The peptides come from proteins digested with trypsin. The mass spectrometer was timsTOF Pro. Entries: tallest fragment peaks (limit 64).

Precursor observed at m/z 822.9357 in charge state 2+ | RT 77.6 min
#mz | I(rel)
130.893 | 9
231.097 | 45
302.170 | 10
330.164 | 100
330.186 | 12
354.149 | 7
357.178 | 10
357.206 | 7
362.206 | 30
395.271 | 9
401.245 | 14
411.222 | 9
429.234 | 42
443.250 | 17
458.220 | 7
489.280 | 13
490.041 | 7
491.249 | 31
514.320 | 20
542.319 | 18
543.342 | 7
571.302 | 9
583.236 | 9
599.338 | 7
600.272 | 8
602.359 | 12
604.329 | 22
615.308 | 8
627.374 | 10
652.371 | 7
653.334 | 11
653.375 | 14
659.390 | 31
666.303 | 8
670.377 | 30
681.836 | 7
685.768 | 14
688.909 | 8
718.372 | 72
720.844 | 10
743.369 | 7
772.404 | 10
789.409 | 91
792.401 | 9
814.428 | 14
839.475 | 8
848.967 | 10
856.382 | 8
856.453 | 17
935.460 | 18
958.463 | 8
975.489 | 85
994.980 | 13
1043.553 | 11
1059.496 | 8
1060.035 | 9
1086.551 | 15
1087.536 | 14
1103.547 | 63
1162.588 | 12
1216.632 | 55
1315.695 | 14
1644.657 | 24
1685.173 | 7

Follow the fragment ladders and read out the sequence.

With m/z 822.9357 and charge 2+, the precursor has a neutral mass of 1643.857 Da.

y ions: C-terminus first, starting mass water plus a proton (19.018):
y ion 362.206: +343.188 = a gap of unknown composition
y ion 491.249: +129.043 = E
y ion 604.329: +113.080 = L/I
y ion 718.372: +114.043 = N
y ion 789.409: +71.037 = A
y ion 975.489: +186.080 = W
y ion 1103.547: +128.058 = Q
y ion 1216.632: +113.085 = L/I
y ion 1315.695: +99.063 = V
Final y -> MH+: 329.17 = a gap of unknown composition

The b series goes from the N-terminus, and its starting value is a proton (1.007):
b2 231.097: +230.090 = a gap consistent with E + T, or M + V
b3 330.164: +99.067 = V
b4 429.234: +99.070 = V
b5 542.319: +113.085 = L/I
b6 670.377: +128.058 = Q
b7 856.453: +186.076 = W

These singly charged ions give only part of the sequence: [230.090 Da]VVLQWANLE[343.188 Da]. Read L as L or I.

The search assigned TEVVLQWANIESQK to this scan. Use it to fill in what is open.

- TE: calculated 230.090, observed 230.090
- SQK: calculated 343.186, observed 343.188
Peptide mass: 1643.852 Da (calculated).

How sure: 99%
Assigned peaks:
231.097	b2
302.170	a3
330.164	b3
357.178	int NIE
362.206	y3
411.222	b4-H2O
429.234	b4
491.249	y4
514.320	a5
542.319	b5
604.329	y5
652.371	b6-H2O
670.377	b6
718.372	y6
772.404	y13++
789.409	y7
814.428	parent-NH3++
856.453	b7
958.463	y8-NH3
975.489	y8
1103.547	y9
1216.632	y10
1315.695	y11